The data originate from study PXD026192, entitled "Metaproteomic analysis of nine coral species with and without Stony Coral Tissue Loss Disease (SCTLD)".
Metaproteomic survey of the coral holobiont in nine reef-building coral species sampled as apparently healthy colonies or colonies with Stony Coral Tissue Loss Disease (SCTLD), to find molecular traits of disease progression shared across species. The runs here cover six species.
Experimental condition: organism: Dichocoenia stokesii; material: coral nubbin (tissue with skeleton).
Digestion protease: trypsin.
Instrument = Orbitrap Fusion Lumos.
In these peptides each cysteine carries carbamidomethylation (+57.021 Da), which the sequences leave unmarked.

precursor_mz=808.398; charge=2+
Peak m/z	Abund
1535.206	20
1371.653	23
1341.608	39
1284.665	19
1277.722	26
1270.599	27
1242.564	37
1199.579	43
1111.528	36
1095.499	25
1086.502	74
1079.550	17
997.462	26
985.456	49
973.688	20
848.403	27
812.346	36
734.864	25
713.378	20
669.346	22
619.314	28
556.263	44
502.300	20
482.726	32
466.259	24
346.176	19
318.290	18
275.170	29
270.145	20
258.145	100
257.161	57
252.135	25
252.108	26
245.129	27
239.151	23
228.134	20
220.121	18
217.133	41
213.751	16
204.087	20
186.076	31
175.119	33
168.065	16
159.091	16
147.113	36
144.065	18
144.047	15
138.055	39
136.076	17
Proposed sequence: FPTALTHNDNMVQK (confidence 0.99)
Chemical formula: C70H110N20O22S
Calculated mass: 1614.7824 Da
Intensity explained: 61%
Backbone bonds with an ion: 12 of 13
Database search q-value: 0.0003
Fragment assignments:
ion	m/z
y1	147.11
a2	217.13
int(VQ)	228.13
b2	245.13
int(HN)	252.11
int(PTA-H2O)	252.14
y2-H2O	257.16
y2-NH3	258.15
int(PTA)	270.15
y2	275.17
b3	346.18
b10^2	556.26
y5	619.31
y13^2	734.86
y7	848.40
y8	985.46
b9	997.46
y9	1086.50
b10	1111.53
y10	1199.58
b11	1242.56
y11	1270.60
b12	1341.61
y12	1371.65